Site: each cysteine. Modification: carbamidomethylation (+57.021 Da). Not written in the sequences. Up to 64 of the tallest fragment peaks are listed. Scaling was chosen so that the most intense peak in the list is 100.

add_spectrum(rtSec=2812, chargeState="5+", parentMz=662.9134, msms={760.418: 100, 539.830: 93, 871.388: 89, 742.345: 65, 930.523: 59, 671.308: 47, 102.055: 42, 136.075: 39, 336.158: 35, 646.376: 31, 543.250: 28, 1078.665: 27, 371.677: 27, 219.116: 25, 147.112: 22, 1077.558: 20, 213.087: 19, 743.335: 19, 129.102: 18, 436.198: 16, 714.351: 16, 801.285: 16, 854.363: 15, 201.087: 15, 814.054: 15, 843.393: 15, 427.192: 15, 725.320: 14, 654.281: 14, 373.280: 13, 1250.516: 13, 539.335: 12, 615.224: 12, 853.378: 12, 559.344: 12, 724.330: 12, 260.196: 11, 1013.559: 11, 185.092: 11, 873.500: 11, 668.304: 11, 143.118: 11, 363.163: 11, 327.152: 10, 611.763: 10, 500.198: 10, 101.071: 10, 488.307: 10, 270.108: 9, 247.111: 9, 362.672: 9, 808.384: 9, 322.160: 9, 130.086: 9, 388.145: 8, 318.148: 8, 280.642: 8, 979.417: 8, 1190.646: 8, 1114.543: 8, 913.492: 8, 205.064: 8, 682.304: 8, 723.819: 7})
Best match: QREEQAEPDGTEDADKSAYLM[Oxidation]GLNSADLLK
Estimated confidence: 0.99
Mods: oxidation on M21; Calculated mass: 3309.5307 Da; Intensity explained: 78%; Backbone bonds with an ion: 17 of 29; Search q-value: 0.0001; Species: Homo sapiens; Observed mass: 3309.531 Da
Annotated peaks:
ion	m/z
y1	147.112
y2	260.196
y3	373.280
y4	488.307
y5	559.344
y6	646.376
y7	760.418
y8	873.500
y9	930.523
y10	1077.558
y11	1190.646
y21(2+)	1114.543
y23(3+)	814.054
b4	543.250
b5	671.308
b5(2+)	336.158
b6	742.345
b6(2+)	371.677
b7	871.388
b7(2+)	436.198
b18(2+)	979.417
y1-H2O	129.102
y1-NH3	130.086
y9-NH3	913.492
y10-CH4SO	1013.559
b5-NH3	654.281
b5-H2O(2+)	327.152
b6-H2O	724.330
b6-NH3	725.320
b6-H2O(2+)	362.672
b6-NH3(2+)	363.163
b7-H2O	853.378
b7-NH3	854.363
b7-H2O(2+)	427.192
a1	101.071
a6	714.351
a7	843.393
int PD-CO	185.092
int AE	201.087
int M[Oxidation]G	205.064
int PD	213.087
int PDG	270.108
int LM[Oxidation]G	318.148
int NSAD	388.145
int PDGTE	500.198
int PDGTED	615.224
E immonium	102.055
Y immonium	136.075

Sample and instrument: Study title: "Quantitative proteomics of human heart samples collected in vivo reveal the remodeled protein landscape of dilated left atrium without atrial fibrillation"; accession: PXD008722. The sample analysed here came from Homo sapiens. The sample: material: right atrium biopsy; clinical group: mitral valve regurgitation; fraction: 3. Peptides were produced with trypsin as the protease. Recorded with HCD fragmentation (instrument: Q Exactive).